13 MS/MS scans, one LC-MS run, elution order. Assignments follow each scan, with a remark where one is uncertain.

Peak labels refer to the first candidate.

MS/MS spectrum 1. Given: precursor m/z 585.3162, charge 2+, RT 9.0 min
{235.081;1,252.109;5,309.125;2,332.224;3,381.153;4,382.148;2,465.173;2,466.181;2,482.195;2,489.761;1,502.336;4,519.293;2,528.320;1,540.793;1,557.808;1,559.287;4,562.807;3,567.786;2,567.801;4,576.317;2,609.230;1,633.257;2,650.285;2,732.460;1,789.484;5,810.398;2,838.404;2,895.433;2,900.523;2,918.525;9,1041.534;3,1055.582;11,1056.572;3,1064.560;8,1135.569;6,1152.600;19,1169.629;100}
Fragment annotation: 235.081 b2-NH3; 252.109 b2; 332.224 y2; 381.153 b3; 465.173 b4-NH3; 482.195 b4; 502.336 y4; 519.293 y9-H2O^2; 576.317 parent-H2O^2; 650.285 b6-H2O; 789.484 y7; 838.404 b8; 900.523 y8-H2O; 918.525 y8; 1055.582 y9; 1169.629 parent
Interpretation: NHETSVGLK(+57.02)K (70%); else NHETSVGLKK(+57.02) (5%)

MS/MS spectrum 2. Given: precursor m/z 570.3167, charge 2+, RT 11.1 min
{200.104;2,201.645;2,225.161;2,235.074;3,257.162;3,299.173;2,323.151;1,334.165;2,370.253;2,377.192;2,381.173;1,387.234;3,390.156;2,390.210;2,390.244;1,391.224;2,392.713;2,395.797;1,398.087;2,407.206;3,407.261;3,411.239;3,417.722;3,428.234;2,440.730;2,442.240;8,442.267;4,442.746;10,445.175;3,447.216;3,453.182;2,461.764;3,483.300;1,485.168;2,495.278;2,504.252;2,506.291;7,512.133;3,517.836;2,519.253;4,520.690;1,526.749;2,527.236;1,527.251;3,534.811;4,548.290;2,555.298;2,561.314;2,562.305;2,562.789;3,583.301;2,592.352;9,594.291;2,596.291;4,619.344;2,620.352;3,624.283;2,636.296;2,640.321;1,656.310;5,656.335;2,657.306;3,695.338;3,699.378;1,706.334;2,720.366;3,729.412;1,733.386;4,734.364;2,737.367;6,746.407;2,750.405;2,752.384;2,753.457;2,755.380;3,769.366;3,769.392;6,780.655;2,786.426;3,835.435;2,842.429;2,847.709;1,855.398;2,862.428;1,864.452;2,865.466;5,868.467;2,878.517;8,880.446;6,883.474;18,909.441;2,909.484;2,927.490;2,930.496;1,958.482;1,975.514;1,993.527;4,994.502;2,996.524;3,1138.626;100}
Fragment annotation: 257.162 b3; 323.151 HGQ internal; 390.244 y3-NH3; 407.261 y3; 411.239 b5; 440.730 b9^2; 442.240 y8^2; 506.291 y9^2; 534.811 y10^2; 548.290 b6; 561.314 parent-H2O^2; 592.352 y5; 729.412 y6; 733.386 b8; 769.392 y7-NH3; 786.426 y7; 862.428 b9-H2O; 880.446 b9; 883.474 y8; 975.514 b10-H2O; 993.527 b10
Interpretation: AGKPGHGQFLK (99%)
Modifications: none
Molecular formula: C52H82N16O13
Precursor error: -5.2 ppm
Source protein: Inositol-1-monophosphatase (suhB, Q9A3D5)

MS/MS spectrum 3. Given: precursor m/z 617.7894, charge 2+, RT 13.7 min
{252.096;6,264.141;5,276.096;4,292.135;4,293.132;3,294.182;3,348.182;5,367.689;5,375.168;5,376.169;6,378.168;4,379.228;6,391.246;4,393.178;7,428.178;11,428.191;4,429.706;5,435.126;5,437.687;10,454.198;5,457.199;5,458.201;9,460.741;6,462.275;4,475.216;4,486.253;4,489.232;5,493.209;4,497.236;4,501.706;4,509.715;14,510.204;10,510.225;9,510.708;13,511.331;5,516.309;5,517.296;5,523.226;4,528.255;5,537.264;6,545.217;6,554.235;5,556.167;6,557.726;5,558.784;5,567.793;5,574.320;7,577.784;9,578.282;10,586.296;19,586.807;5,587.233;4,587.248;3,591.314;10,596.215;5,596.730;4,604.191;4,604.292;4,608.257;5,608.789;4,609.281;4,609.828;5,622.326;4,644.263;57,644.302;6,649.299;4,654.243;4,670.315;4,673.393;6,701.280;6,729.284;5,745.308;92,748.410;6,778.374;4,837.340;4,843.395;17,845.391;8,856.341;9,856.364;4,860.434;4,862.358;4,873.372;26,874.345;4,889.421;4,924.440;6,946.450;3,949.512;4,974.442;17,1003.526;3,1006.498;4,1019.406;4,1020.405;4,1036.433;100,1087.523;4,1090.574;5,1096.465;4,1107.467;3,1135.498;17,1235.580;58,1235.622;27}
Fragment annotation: 375.168 YQT-H2O internal; 393.178 YQT internal; 428.178 y8-H2O^2; 458.201 y4; 509.715 y9-H2O^2; 510.204 y9-NH3^2; 587.248 y5; 591.314 b5; 608.789 parent-H2O^2; 609.281 parent-NH3^2; 644.263 y6; 745.308 y7; 856.341 y8-NH3; 873.372 y8; 1019.406 y9-NH3; 1020.405 y9-NH3 isotope; 1036.433 y9; 1135.498 y10
Interpretation: VVYQTGEN(-17.03)GER (70%)

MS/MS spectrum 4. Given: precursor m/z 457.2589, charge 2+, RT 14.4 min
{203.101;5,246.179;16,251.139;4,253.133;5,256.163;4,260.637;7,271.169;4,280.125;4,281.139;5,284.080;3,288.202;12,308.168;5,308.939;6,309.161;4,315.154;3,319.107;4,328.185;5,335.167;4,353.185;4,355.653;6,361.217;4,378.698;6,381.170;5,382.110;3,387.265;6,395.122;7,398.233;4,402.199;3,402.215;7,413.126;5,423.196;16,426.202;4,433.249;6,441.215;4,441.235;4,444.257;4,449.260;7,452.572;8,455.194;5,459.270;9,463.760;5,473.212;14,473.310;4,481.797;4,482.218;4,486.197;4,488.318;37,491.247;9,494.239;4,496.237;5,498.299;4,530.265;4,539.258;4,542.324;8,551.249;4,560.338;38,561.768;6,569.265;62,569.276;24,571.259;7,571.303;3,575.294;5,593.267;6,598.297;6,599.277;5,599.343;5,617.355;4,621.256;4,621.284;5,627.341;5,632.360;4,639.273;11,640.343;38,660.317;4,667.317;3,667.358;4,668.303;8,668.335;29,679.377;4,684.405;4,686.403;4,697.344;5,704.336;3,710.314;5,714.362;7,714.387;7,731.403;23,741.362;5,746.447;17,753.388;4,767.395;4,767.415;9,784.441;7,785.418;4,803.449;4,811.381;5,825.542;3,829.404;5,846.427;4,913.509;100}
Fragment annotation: -
Interpretation: unknown

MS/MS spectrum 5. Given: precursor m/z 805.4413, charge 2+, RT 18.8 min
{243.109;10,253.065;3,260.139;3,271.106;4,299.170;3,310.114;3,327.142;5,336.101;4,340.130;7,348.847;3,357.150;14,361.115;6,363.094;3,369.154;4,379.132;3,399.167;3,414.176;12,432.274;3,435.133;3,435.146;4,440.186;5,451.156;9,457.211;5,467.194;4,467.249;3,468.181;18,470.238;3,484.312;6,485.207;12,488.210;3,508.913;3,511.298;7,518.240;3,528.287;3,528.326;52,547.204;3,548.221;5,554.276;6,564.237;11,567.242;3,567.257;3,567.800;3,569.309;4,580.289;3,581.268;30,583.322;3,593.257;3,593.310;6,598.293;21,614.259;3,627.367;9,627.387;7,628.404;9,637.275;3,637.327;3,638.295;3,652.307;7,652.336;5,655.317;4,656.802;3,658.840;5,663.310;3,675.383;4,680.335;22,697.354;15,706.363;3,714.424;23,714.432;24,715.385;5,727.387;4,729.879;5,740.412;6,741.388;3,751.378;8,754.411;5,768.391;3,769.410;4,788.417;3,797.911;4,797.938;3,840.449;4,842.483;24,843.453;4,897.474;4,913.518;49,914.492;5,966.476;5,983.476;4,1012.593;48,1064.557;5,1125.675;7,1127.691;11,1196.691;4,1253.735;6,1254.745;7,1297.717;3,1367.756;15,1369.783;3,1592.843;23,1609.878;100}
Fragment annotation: 243.109 b2; 299.170 VAQ internal; 340.130 b3-NH3; 357.150 b3; 414.176 b4; 457.211 a5; 467.194 b5-H2O; 468.181 b5-NH3; 485.207 b5; 511.298 y4-NH3; 528.326 y4; 580.289 b6-H2O; 581.268 b6-NH3; 598.293 b6; 627.367 y12^2; 627.387 y5; 675.383 y13-H2O^2; 680.335 b7-NH3; 697.354 b7; 714.424 y6; 751.378 b8-NH3; 768.391 b8; 842.483 y7; 913.518 y8; 966.476 b10-NH3; 983.476 b10; 1012.593 y9; 1064.557 b11-H2O; 1125.675 y10; 1196.691 y11; 1253.735 y12; 1254.745 y12 isotope; 1367.756 y13; 1609.878 parent
Interpretation: NQNGAIVAQSVPK(+57.02)AR (70%)

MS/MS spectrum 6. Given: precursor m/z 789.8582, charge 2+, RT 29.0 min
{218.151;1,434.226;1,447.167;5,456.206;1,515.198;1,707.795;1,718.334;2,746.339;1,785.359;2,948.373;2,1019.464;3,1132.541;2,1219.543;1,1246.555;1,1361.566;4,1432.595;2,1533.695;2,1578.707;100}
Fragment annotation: 218.151 y2; 434.226 y4; 447.167 b5; 746.339 y14^2; 785.359 y7; 1019.464 y9; 1132.541 y10; 1246.555 b12; 1361.566 b13; 1432.595 b14; 1578.707 parent
Interpretation: SGC(+57.02)AAIAYETVTDAK + a sodium ion in place of a proton (+21.982 Da) (site open) (90%)
Source protein: Alanine dehydrogenase (CCNA_03689, A0A0H3CC84)

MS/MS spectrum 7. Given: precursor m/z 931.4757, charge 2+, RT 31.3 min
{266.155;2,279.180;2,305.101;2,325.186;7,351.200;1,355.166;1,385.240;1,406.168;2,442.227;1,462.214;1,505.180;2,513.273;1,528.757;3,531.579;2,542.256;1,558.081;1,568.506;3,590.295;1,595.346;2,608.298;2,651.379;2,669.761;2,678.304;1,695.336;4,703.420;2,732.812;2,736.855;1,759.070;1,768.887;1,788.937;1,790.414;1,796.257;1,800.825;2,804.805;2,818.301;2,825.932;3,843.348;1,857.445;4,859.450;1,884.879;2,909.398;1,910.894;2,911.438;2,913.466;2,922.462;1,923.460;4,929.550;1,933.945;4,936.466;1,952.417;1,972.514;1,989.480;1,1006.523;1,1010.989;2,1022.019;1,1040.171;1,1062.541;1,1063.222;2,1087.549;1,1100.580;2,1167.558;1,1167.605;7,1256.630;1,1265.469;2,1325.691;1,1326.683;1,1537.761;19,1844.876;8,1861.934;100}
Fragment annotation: 325.186 b3; 590.295 b6-H2O; 608.298 b6; 678.304 b7-NH3; 695.336 b7; 825.932 y17^2; 857.445 y8; 922.462 parent-H2O^2; 1167.605 y12; 1325.691 y14; 1326.683 y14 isotope; 1537.761 y16; 1861.934 parent
Interpretation: NPLPN(+0.98)ASPGGVPNTEAIGR (75%)

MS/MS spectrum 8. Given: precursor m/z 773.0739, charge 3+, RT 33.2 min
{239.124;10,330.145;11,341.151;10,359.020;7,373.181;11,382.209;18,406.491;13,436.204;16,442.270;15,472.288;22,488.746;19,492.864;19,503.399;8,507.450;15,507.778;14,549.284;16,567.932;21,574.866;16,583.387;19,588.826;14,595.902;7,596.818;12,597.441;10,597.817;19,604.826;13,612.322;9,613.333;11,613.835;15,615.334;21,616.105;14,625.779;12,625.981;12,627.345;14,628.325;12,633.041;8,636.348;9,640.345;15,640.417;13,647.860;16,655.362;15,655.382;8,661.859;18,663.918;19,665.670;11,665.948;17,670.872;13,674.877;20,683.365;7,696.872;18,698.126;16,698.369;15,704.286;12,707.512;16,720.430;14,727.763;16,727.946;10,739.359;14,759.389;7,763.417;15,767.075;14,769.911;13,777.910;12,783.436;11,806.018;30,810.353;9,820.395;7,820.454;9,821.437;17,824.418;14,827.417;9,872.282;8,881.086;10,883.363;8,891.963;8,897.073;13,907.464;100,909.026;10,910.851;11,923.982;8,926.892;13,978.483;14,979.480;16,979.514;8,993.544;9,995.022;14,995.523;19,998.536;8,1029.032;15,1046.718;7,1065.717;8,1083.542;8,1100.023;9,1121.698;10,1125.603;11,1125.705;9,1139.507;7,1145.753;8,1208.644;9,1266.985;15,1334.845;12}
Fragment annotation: 382.209 y6^2; 472.288 y4; 596.818 y11^2; 604.826 b13-H2O^2; 661.859 b14-NH3^2; 696.872 b15-H2O^2; 763.417 y6; 767.075 parent-H2O^3; 777.910 b17^2; 907.464 y8; 979.514 b11-H2O; 995.022 y19^2; 995.523 y19^2 isotope; 1125.603 b12; 1208.644 b13-H2O
Interpretation: GASIN(+0.98)GVKPTAQTIASGQYPLSR (35%)

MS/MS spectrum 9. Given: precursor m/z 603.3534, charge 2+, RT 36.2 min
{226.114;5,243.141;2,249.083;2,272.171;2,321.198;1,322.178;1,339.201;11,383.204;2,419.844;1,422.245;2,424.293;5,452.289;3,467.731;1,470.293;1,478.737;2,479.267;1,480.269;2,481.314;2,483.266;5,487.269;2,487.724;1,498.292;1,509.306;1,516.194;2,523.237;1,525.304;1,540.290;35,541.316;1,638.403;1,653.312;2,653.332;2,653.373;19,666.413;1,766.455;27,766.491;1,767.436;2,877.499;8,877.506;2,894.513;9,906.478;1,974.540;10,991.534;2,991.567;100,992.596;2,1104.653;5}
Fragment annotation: 272.171 y2; 339.201 LPQ internal; 452.289 LPQL internal; 483.266 y5; 509.306 PQLIG internal; 540.290 y6; 653.373 y7; 666.413 b6; 766.455 y8; 894.513 y9; 974.540 y10-NH3; 991.567 y10; 1104.653 y11
Interpretation: TLPQLIGGAT(-18.01)PR (85%)
Modifications: dehydration on T10
Molecular formula: C54H92N16O15
Precursor error: -0.5 ppm
Source protein: Methionine adenosyltransferase (metK, A0A0H3C5U2)

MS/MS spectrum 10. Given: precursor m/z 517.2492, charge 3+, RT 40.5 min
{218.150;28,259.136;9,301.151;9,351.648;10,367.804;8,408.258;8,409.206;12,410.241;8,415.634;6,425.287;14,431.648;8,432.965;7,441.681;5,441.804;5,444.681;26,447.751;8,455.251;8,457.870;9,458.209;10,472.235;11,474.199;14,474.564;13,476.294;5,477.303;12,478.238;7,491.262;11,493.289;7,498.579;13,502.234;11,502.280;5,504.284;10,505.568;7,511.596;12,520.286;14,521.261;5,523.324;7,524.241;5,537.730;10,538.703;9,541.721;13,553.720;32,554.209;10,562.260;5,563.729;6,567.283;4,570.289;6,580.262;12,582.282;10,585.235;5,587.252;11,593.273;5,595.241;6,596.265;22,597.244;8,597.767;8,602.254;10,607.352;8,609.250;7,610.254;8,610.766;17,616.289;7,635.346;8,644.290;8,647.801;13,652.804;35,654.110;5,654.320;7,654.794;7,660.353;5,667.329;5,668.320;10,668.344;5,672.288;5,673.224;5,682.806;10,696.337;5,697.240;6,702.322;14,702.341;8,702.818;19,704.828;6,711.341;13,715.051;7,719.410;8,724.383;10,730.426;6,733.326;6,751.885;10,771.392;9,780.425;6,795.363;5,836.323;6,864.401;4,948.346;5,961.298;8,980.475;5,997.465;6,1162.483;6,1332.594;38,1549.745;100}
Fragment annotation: -
Interpretation: no peptide assigned

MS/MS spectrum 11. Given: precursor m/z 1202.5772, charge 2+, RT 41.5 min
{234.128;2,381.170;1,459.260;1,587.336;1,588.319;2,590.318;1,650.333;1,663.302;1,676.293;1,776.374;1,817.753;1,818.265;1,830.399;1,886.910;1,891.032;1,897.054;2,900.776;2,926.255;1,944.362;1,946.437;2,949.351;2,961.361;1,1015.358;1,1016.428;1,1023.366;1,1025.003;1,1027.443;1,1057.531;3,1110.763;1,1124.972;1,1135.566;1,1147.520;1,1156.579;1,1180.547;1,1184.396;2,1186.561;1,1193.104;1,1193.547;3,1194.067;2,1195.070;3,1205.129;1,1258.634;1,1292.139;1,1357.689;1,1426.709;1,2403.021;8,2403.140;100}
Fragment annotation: 234.128 a2; 587.336 y5; 676.293 b6; 830.399 y7; 1057.531 y9; 1147.520 b11; 1193.547 parent-NH3^2; 2403.140 parent
Interpretation: NFDGLEVDGTVAQINQDGQLNR selected as M+1 (40%); else NFDGLEVDGTVAQ(+0.98)INQDGQLNR (15%)

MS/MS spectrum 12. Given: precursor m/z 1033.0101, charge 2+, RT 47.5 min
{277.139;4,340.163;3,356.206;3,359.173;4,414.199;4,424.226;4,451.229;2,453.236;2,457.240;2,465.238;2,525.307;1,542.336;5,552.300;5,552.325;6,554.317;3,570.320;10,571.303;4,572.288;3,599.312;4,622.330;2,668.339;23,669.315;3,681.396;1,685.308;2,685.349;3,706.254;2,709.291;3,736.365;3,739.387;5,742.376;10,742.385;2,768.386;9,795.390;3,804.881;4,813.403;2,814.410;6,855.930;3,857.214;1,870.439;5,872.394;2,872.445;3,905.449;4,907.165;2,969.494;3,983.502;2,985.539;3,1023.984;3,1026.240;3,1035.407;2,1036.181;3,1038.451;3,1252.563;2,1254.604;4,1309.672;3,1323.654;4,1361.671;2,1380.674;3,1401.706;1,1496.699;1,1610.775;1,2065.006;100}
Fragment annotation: 359.173 PFGG internal; 424.226 y4; 457.240 b5; 570.320 b6; 668.339 y6; 685.349 b7; 739.387 y7; 742.376 b8; 795.390 b9-H2O; 804.881 y16^2; 813.403 b9; 870.439 b10; 983.502 y9; 1023.984 parent-H2O^2; 1323.654 y13; 1380.674 y14; 2065.006 parent
Interpretation: AGQVTLN(+0.98)GAGPDLMAPFGGYK (95%)
Modifications: deamidation on N7
Molecular formula: C92H141N23O29S
Precursor error: +3.4 ppm
Source protein: Aldehyde dehydrogenase (CCNA_00424, A0A0H3C6U9)

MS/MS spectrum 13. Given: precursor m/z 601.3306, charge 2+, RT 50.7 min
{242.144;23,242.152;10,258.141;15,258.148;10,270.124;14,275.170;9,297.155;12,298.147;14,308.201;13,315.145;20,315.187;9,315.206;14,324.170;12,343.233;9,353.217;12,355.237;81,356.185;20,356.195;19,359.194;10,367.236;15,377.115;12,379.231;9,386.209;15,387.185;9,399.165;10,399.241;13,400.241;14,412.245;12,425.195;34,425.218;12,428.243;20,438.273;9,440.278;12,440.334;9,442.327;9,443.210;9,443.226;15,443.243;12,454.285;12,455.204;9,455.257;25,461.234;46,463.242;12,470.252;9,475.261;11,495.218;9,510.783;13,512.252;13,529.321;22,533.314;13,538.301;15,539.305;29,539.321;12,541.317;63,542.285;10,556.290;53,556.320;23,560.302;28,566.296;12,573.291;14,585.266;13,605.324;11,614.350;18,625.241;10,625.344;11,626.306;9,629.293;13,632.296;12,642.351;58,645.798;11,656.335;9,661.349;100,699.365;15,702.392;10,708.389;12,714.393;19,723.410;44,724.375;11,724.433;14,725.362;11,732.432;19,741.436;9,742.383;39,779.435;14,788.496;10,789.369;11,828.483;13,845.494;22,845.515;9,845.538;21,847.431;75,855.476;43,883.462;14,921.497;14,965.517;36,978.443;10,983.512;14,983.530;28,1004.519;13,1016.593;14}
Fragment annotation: 242.152 b3; 258.148 y3-H2O; 355.237 b4; 356.195 GQGL internal; 386.209 y4-H2O; 387.185 y4-NH3; 443.226 y5-H2O; 461.234 y5; 541.317 b5; 542.285 y6-H2O; 560.302 y6; 642.351 b6; 661.349 y7; 723.410 b7-H2O; 741.436 b7; 847.431 y8; 965.517 b10-H2O; 983.530 b10
Interpretation: GAILWTVGQGLS (99%)
Modifications: none
Molecular formula: C55H88N14O16
Precursor error: -3.0 ppm
Source protein: TonB-dependent outer membrane receptor (CCNA_01034, A0A0H3C8G9)

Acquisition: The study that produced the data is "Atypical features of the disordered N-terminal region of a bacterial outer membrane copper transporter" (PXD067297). This one is from Caulobacter vibrioides NA1000. The sample: strain: NA1000; medium: PYE. The peptides result from digestion with trypsin. Instrument = timsTOF Pro.